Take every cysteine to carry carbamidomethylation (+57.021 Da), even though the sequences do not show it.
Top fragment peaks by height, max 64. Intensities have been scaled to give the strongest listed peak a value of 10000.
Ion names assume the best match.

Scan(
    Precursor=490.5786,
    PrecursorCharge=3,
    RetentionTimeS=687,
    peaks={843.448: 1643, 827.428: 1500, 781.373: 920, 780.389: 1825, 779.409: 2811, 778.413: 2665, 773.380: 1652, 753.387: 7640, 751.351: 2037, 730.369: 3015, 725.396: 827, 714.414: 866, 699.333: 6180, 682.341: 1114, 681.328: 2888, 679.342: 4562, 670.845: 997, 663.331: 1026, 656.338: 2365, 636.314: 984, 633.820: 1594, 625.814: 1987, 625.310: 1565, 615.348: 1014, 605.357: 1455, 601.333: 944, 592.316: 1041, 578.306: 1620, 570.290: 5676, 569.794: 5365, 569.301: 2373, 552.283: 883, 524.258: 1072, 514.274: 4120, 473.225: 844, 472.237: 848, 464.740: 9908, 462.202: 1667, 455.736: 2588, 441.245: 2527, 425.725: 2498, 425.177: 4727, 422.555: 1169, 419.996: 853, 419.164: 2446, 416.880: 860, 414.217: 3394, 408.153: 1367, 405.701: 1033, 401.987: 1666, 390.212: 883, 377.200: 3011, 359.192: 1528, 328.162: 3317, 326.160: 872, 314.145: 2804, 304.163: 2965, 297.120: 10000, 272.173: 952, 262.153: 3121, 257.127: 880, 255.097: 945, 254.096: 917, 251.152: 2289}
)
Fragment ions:
  328.16 y3+
  441.25 y4+
  570.29 y5+
  699.33 y6+
  827.43 y7+
  414.22 y7++
  464.74 y8++
  514.27 y9++
  578.31 y10++
  670.85 y12++
  552.28 y5-H2O+
  681.33 y6-H2O+
  405.70 y7-NH3++
  455.74 y8-H2O++
  569.30 y10-H2O++
  569.79 y10-NH3++
  633.82 y11-NH3++
  297.12 b3-H2O+
  425.18 b4-H2O+
  753.39 b7-H2O+
  377.20 b7-H2O++
  257.13 int(QQ)
  314.15 int(GQQ)
  359.19 int(TKE)
  473.23 int(EELT)
Peptide: EGQQVTKEELTAH
Assignment confidence: very high, 99%
PTMs: none | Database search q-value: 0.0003 | Taxon: Myxococcus xanthus | Precursor neutral mass: 1468.714 Da | Termini: one end was not made by the enzyme

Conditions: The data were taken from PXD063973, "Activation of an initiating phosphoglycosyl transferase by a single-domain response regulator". This one is from Myxococcus xanthus DK 1622. The sample: strain: DK1622 background; material: cells. Proteolysis: trypsin. Fragmentation by HCD; spectra measured on Orbitrap Exploris 480.